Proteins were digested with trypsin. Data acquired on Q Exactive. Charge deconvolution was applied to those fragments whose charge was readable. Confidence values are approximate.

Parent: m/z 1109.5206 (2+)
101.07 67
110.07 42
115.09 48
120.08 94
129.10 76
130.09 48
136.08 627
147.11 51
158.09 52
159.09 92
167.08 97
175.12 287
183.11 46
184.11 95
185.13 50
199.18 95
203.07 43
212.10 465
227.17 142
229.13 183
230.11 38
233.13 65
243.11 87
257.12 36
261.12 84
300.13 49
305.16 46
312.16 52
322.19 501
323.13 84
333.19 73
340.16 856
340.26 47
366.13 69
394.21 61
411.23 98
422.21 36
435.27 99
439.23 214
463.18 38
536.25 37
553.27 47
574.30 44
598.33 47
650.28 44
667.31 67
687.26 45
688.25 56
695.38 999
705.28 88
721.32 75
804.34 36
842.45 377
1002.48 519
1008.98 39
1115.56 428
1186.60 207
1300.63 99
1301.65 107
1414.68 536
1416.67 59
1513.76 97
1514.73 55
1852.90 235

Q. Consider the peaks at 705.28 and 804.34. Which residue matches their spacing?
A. The match is valine (V): gap 99.06, residue mass 99.07.

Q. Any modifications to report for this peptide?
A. Yes, this peptide has carbamidomethylation on C12.

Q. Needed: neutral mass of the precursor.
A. Neutral mass: 2217.027 Da; formula: (m/z − 1.00728) × 2.

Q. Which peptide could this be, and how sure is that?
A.
1. SDYPNQVNNALC(+57.02)FPYIFR - 99%

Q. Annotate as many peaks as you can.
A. {"175.12": "y_1", "322.19": "y_2", "435.27": "y_3", "598.33": "y_4", "695.38": "y_5", "842.45": "y_6", "1002.48": "y_7", "1115.56": "y_8", "1186.60": "y_9", "1414.68": "y_11", "1513.76": "y_12", "1852.90": "y_15", "203.07": "b_2", "366.13": "b_3", "463.18": "b_4", "705.28": "b_6", "804.34": "b_7", "158.09": "y_1-17", "305.16": "y_2-17", "688.25": "b_6-17", "184.11": "int. PN-28", "185.13": "int. AL", "212.10": "int. PN", "233.13": "int. YP-28", "243.11": "int. NQ", "261.12": "int. YP", "340.16": "int. PNQ", "439.23": "int. PNQV", "553.27": "int. PNQVN", "667.31": "int. PNQVNN", "101.07": "immonium Q", "120.08": "immonium F", "136.08": "immonium Y"}

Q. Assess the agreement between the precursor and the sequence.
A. The calculated m/z equals 1109.5229; accordingly, the error equals -2.1 ppm.